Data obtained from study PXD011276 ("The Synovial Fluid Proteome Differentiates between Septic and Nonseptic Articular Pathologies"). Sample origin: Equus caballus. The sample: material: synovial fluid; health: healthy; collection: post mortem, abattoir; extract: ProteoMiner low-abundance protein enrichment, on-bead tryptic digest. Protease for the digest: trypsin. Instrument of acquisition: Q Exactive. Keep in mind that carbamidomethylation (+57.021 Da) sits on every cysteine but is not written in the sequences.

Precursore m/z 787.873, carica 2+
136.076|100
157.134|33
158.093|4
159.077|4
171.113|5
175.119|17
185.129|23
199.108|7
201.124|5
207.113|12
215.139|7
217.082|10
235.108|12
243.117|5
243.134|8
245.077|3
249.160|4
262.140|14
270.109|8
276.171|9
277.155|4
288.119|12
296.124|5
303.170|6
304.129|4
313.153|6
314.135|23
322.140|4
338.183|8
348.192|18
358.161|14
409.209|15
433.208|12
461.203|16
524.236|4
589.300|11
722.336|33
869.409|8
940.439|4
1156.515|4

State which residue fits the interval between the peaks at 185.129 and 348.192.
Subtraction gives 163.063, which matches the residue mass of tyrosine (Y) (163.063).

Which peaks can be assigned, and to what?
{"262.140": "y(2)+", "409.209": "y(3)+", "524.236": "y(4)+", "722.336": "y(6)+", "869.409": "y(7)+", "940.439": "y(8)+", "1156.515": "y(10)+", "185.129": "b(2)+", "348.192": "b(3)+", "157.134": "a(2)+", "159.077": "int. AS", "171.113": "int. PT-CO", "199.108": "int. PT", "207.113": "int. YA-CO", "217.082": "int. SE", "235.108": "int. YA", "249.160": "int. LY-CO", "270.109": "int. ASE-H2O", "276.171": "int. FK", "277.155": "int. LY", "288.119": "int. ASE", "296.124": "int. PTD-H2O", "304.129": "int. YAS-H2O", "314.135": "int. PTD", "322.140": "int. YAS", "461.203": "int. FPTD", "589.300": "int. PTDFK", "136.076": "immonium Y"}

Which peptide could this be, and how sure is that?
ALYASEAFPTDFKD
P(correct): 0.99